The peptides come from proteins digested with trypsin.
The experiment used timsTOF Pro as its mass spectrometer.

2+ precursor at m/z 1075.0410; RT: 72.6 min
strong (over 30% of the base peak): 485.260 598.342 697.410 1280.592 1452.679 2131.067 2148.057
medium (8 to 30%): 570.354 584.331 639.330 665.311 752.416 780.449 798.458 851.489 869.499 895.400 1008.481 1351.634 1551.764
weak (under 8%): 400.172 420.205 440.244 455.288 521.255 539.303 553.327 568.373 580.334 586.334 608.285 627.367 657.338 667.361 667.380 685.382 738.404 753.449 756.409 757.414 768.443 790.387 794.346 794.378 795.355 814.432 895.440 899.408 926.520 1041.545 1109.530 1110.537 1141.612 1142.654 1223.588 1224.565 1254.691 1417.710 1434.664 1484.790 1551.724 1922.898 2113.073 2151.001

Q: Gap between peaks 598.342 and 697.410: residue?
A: The gap amounts to 99.068; the matching residue is valine (V) at residue mass 99.068.

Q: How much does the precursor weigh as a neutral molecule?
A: A neutral mass of 2148.067 Da follows from (m/z − 1.00728) × 2.

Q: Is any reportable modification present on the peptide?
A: None.

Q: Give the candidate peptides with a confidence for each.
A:
1) ILEEIVTAGNTLTEGSTGTDK [99%]

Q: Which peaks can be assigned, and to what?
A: 1280.592 y13; 697.410 b6; 1452.679 y15; 598.342 b5; 485.260 b4; 869.499 b8; 798.458 b7; 1351.634 y14; 1008.481 y10; 895.400 y9; 665.311 y7; 851.489 b8-H2O; 780.449 b7-H2O; 1551.764 y16; 521.255 y5; 926.520 b9; 1110.537 y11 M+1; 608.285 y6; 1922.898 y19; 1109.530 y11; 795.355 y8 M+1; 794.346 y8; 1141.612 b11; 1223.588 y12; 1434.664 y15-H2O; 1254.691 b12; 580.334 b5-H2O; 1484.790 b14; 420.205 y4

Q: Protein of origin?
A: Fibronectin (LOC110528732, A0A8K9XWQ9, Oncorhynchus mykiss), residues 2286 to 2306; the same sequence is also encoded elsewhere (other genes: 6).

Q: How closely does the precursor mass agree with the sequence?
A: m/z calculated: 1075.0472. Resulting error: -5.7 ppm.

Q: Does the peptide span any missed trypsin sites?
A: It has none.

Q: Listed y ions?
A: y4, y5, y6, y7, y8, y9, y10, y11, y12, y13, y14, y15, y16 and y19.